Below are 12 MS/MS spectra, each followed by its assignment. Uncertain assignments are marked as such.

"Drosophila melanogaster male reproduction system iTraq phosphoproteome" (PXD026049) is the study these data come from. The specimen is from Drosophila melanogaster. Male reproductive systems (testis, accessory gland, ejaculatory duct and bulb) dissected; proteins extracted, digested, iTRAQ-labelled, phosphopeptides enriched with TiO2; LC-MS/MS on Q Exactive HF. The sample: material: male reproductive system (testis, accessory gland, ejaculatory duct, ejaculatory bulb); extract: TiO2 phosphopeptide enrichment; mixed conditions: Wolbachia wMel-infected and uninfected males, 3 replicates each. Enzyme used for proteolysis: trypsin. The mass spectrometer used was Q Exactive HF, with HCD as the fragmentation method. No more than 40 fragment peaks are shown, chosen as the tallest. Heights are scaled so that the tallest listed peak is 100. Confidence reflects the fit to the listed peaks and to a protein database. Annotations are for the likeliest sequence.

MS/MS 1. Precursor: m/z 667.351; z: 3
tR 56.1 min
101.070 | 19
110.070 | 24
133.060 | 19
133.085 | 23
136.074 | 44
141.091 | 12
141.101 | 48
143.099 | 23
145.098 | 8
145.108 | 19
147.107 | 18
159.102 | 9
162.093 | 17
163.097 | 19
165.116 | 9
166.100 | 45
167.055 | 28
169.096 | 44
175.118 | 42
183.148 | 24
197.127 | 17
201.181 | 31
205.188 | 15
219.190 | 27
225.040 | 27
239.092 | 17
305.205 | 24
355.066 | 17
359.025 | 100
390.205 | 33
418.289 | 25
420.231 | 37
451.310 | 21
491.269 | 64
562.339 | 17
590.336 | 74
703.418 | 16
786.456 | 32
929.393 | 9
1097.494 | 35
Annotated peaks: Q immonium = 101.070, Y immonium = 136.074, y(1) = 175.118, intact tag = 305.205, y(3) = 390.205, b(1) = 420.231, b(2) = 491.269, a(3) = 562.339, b(3) = 590.336, b(4) = 703.418, b(5)-H2O = 786.456, y(7) = 929.393, y(9) = 1097.494
Shortlist:
1. (itraq8)-DAVITVPAYFNDSQR | 99%
Calculated mass: 1999.0318 Da | Neutral mass: 1999.031 Da

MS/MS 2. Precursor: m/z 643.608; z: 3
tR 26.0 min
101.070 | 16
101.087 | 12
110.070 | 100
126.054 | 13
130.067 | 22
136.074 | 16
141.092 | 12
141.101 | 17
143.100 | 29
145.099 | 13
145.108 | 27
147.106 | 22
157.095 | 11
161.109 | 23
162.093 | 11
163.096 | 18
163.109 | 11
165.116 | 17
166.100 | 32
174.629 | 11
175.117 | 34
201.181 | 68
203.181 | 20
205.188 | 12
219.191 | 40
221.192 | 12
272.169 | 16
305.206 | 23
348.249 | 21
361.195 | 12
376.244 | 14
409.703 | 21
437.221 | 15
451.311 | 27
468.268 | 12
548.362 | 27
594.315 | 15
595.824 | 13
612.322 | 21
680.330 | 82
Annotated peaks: H immonium = 110.070, Y immonium = 136.074, y(1) = 175.117, b(5)-H3PO4²⁺ = 409.703, b(1) = 468.268, b(3)-H2O = 594.315, b(3) = 612.322, y(6) = 680.330
Shortlist:
1. (itraq8)-YSGHS(ph)MSDPGTSYR | 60%
2. (itraq8)-YS(ph)GHSMSDPGTSYR | 15%
3. (itraq8)-YSGHSMS(ph)DPGTSYR | 15%
Neutral mass: 1927.802 Da

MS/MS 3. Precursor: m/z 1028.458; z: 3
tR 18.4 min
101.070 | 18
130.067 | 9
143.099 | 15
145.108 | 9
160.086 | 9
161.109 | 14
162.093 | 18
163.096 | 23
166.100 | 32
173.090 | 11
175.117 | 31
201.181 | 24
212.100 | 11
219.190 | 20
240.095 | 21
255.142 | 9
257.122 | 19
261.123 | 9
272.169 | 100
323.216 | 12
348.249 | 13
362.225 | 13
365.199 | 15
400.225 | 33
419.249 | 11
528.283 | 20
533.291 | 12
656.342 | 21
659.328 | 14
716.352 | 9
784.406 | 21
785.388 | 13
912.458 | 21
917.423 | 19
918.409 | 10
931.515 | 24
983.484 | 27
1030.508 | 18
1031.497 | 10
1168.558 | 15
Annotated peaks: Q immonium = 101.070, int. TA = 173.090, y(1) = 175.117, y(2)-NH3 = 255.142, int. QQ = 257.122, y(2) = 272.169, b(1) = 362.225, y(3) = 400.225, b(2) = 419.249, y(4) = 528.283, b(4) = 533.291, y(5) = 656.342, b(6)-H3PO4 = 659.328, b(7)-H3PO4 = 716.352, y(6) = 784.406, y(7) = 912.458, b(9)-H3PO4 = 917.423, y(8) = 983.484, b(10)-H3PO4 = 1030.508, y(10) = 1168.558
Shortlist:
1. (itraq8)-GGGGGS(ph)GSNLNEQTAEDGQAQQQQQPR | 60%
2. (itraq8)-GGGGGSGS(ph)NLNEQTAEDGQAQQQQQPR | 25%
3. (itraq8)-GGGGGSGSNLNEQT(ph)AEDGQAQQQQQPR | 15%
Neutral mass: 3082.352 Da

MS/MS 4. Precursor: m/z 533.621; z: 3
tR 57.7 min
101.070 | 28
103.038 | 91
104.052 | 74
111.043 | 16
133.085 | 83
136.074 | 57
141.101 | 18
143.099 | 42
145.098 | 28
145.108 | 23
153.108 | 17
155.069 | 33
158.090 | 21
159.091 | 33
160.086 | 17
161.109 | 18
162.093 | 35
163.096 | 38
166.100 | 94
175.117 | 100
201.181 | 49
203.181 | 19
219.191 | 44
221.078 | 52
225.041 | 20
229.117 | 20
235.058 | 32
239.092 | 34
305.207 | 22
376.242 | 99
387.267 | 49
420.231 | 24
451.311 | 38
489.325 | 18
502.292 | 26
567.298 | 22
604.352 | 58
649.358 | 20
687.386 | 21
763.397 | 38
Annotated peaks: M immonium = 104.052, y(1)-NH3 = 158.090, y(1) = 175.117, intact tag = 305.207, b(1) = 376.242, y(3) = 387.267, b(2) = 489.325, y(4) = 502.292, b(3) = 604.352, y(5) = 649.358, b(4)-H2O = 687.386, y(6) = 763.397
Shortlist:
1. (itraq8)-ALDTMNFDLVR | 99%
Calculated mass: 1597.8441 Da | Protein's organism: Drosophila melanogaster | Neutral mass: 1597.841 Da

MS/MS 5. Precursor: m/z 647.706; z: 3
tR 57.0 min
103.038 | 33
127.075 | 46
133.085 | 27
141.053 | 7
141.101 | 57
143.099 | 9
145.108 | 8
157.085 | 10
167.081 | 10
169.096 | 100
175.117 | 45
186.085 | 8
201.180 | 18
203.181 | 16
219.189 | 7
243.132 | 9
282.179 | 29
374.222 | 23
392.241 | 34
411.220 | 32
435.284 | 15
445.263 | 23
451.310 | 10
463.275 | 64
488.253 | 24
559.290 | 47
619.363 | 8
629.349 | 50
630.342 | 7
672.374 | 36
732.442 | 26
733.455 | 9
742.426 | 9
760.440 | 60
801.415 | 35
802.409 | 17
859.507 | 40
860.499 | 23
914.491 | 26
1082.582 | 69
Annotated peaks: int. AP-CO = 141.101, int. AP = 169.096, y(1) = 175.117, int. AN = 186.085, int. LE = 243.132, int. PAL = 282.179, b(1) = 392.241, int. PALE = 411.220, a(2) = 435.284, b(2)-H2O = 445.263, b(2) = 463.275, y(4) = 488.253, y(5) = 559.290, b(4)-H2O = 629.349, y(6) = 672.374, b(5)-H2O = 742.426, b(5) = 760.440, y(7) = 801.415, b(6) = 859.507, y(8) = 914.491, y(10) = 1082.582
Shortlist:
1. (itraq8)-SAPSIVPALELANAQR | 99%
Calculated mass: 1940.0998 Da | Protein's organism: Drosophila melanogaster | Neutral mass: 1940.096 Da

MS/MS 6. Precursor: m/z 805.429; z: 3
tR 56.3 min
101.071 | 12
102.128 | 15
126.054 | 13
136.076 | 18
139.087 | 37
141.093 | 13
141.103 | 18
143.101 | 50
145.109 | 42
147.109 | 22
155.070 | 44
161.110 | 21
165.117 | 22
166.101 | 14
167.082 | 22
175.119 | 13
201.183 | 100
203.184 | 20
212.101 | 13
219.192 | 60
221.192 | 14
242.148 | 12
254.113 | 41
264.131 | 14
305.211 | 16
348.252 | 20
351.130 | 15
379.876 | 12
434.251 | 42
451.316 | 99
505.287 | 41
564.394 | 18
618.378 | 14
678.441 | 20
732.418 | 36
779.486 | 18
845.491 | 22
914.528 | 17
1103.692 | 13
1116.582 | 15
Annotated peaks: intact tag = 305.211, b(1) = 434.251, y(1) = 451.316, b(2) = 505.287, y(2) = 564.394, b(3) = 618.378, y(3) = 678.441, b(4) = 732.418, y(4) = 779.486, b(5) = 845.491, b(6)-H2O = 914.528, y(7) = 1103.692, b(8)-H3PO4 = 1116.582
Shortlist:
1. (itraq8)-EALNLSDS(ph)PPNLTNIK(itraq8) | 75%
2. (itraq8)-EALNLS(ph)DSPPNLTNIK(itraq8) | 25%
Protein's organism: Drosophila melanogaster | Neutral mass: 2413.265 Da

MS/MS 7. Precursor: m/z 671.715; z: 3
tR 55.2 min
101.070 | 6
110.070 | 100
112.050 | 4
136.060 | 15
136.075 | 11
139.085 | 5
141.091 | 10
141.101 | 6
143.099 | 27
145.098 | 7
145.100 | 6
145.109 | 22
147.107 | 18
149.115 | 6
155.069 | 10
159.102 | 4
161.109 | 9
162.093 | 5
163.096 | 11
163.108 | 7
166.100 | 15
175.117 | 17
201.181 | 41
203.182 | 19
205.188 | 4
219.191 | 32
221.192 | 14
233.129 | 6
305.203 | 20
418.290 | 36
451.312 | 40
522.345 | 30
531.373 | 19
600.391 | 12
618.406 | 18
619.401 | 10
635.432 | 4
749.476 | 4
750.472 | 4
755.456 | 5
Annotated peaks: H immonium = 110.070, b(1) = 418.290, y(1) = 451.312, y(2) = 522.345, b(2) = 531.373, b(3)-H2O = 600.391, b(3) = 618.406, y(3) = 635.432, y(4) = 749.476, b(4) = 755.456
Shortlist:
1. (itraq8)-LISHAGS(ph)LTNLAK(itraq8) | 60%
2. (itraq8)-LISHAGSLT(ph)NLAK(itraq8) | 35%
Protein's organism: Drosophila melanogaster | Neutral mass: 2012.123 Da

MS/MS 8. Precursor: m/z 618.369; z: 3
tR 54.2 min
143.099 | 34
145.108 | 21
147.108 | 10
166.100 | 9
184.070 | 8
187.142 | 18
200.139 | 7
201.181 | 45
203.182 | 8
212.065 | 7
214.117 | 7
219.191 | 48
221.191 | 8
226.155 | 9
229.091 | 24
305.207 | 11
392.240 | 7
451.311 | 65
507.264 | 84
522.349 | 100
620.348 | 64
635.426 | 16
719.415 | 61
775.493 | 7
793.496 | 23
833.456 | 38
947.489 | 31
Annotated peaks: int. VN = 214.117, int. NN = 229.091, intact tag = 305.207, b(1) = 392.240, y(1) = 451.311, b(2) = 507.264, y(2) = 522.349, b(3) = 620.348, y(3) = 635.426, b(4) = 719.415, y(5)-H2O = 775.493, y(5) = 793.496, b(5) = 833.456, b(6) = 947.489
Shortlist:
1. (itraq8)-SDLVNNLGTIAK(itraq8) | 99%
Calculated mass: 1852.0879 Da | Protein's organism: Drosophila melanogaster | Neutral mass: 1852.085 Da

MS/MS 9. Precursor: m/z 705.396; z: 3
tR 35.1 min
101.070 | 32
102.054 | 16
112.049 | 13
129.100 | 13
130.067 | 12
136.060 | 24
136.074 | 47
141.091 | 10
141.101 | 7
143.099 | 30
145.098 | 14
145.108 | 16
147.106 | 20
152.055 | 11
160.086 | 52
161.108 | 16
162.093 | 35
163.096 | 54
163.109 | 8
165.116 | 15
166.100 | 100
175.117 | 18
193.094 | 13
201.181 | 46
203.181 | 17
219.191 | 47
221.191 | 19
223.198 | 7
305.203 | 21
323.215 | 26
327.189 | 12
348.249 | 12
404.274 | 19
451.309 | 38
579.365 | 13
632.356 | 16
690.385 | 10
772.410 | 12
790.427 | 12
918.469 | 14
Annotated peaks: Q immonium = 101.070, Y immonium = 136.074, b(1) = 404.274, b(3) = 632.356, b(5) = 790.427
Shortlist:
1. (itraq8)-VNNASQVGLGYQQK(itraq8) | 60%
Neutral mass: 2113.166 Da

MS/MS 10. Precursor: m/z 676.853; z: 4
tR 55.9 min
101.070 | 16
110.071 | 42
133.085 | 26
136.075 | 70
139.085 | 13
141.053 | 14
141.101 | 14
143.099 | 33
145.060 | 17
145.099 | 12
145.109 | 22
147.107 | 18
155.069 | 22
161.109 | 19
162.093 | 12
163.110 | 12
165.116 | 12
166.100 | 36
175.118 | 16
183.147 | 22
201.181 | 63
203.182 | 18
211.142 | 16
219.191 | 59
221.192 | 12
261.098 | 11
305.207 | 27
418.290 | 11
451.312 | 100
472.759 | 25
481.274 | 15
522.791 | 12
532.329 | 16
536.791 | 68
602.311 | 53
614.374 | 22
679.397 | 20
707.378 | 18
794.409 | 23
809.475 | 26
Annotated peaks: Q immonium = 101.070, H immonium = 110.071, Y immonium = 136.075, int. SG = 145.060, int. PL-CO = 183.147, int. PL = 211.142, intact tag = 305.207, y(1) = 451.312, b(6)²⁺ = 472.759, b(3) = 532.329, b(7)²⁺ = 536.791, b(8)²⁺ = 602.311, y(2) = 614.374, b(4) = 679.397, b(10)²⁺ = 707.378
Shortlist:
1. (itraq8)-GVAFHQQMPLFVSGGDDYK(itraq8) | 90%
Calculated mass: 2703.3940 Da | Protein's organism: Drosophila melanogaster | Neutral mass: 2703.383 Da

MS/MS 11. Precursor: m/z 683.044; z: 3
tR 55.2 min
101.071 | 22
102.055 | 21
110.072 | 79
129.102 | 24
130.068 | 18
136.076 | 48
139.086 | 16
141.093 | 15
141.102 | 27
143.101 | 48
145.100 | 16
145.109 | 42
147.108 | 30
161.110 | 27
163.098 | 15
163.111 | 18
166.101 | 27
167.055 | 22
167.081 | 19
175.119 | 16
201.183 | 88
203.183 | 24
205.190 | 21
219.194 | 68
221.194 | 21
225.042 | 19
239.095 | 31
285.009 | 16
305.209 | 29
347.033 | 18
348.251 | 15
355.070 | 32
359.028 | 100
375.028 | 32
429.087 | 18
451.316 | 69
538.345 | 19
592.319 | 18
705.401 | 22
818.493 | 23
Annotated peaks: E immonium = 102.055, intact tag = 305.209, y(1) = 451.316, y(2) = 538.345, b(3) = 592.319, b(4) = 705.401, b(5) = 818.493
Shortlist:
1. (itraq8)-EASLILGVS(ph)PSASK(itraq8) | 70%
2. (itraq8)-EASLILGVSPS(ph)ASK(itraq8) | 20%
Protein's organism: Drosophila melanogaster | Neutral mass: 2046.110 Da

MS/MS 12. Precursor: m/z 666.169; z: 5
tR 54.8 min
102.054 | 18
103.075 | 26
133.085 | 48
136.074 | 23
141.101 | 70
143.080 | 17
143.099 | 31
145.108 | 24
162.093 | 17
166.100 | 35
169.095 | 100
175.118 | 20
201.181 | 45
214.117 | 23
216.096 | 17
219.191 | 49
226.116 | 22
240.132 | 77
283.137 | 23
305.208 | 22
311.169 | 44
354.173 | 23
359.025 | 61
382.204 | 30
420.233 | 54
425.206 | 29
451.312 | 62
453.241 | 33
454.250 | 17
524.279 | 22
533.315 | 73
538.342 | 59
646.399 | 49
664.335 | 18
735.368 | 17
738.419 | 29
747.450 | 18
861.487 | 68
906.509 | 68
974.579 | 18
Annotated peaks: E immonium = 102.054, int. GVG = 214.117, int. PAG = 226.116, int. AAP = 240.132, int. PAGG = 283.137, intact tag = 305.208, int. AAPA = 311.169, int. PAGGA = 354.173, int. PAAAA = 382.204, b(1) = 420.233, int. PAGGAA = 425.206, y(1) = 451.312, int. PAAAAA = 453.241, b(2) = 533.315, y(2) = 538.342, b(3) = 646.399, y(4) = 738.419, b(4) = 747.450, b(5) = 861.487, y(6) = 906.509, b(6) = 974.579
Shortlist:
1. (itraq8)-DLITNIGSGVGAAPAGGAAPAAAAAAPAAESK(itraq8) | 90%
Calculated mass: 3325.8091 Da | Protein's organism: Drosophila melanogaster | Neutral mass: 3325.809 Da